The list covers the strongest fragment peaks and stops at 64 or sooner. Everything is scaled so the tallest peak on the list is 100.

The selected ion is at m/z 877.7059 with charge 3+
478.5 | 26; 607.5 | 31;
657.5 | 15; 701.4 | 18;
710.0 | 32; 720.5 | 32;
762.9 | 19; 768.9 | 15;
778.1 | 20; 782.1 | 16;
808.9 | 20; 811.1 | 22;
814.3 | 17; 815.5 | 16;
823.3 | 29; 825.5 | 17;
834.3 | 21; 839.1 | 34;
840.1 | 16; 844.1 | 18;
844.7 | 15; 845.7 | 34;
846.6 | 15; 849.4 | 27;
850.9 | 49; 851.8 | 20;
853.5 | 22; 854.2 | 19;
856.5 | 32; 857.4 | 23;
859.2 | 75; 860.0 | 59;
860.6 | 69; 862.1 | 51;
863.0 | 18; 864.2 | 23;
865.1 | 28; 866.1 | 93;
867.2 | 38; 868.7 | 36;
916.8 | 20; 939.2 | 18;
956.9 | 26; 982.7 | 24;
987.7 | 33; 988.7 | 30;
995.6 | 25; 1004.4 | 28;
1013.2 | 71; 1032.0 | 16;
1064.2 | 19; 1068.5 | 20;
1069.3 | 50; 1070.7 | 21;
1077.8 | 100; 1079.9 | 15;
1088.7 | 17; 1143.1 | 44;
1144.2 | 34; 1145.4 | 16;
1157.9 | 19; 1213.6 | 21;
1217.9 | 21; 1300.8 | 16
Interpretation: HDGAFESTAATENSGSSDFLESTDR (near certain, 99%)
PTMs: none; Precursor error: -1.7 ppm; Explained intensity: 27%; Bonds covered: 10 of 24
Assignments:
b21^2 1077.8
b20^2 1013.2
b10 or y19^2 987.7
y6 720.5
b14^2 710.0
y5 607.5
y15^2 823.3
y4 478.5
y8 982.7
y11 1213.6
b11-H2O 1070.7
b17^2 825.5
b11 1088.7
y12 1300.8
b16^2 782.1
b6 657.5

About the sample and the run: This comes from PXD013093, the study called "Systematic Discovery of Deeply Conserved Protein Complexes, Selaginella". Sampled organism(s): Selaginella moellendorffii. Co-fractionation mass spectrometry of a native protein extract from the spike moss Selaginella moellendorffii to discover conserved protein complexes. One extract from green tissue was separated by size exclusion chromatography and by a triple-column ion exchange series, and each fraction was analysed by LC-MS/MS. Sample conditions: run type: fraction series; material: green tissue; extract: native protein extract, size exclusion chromatography; fraction: SEC fraction 05. The digest was prepared with trypsin. For these measurements the instrument was Orbitrap Fusion Lumos. Fragments were measured at unit resolution, so match them within 0.5 m/z.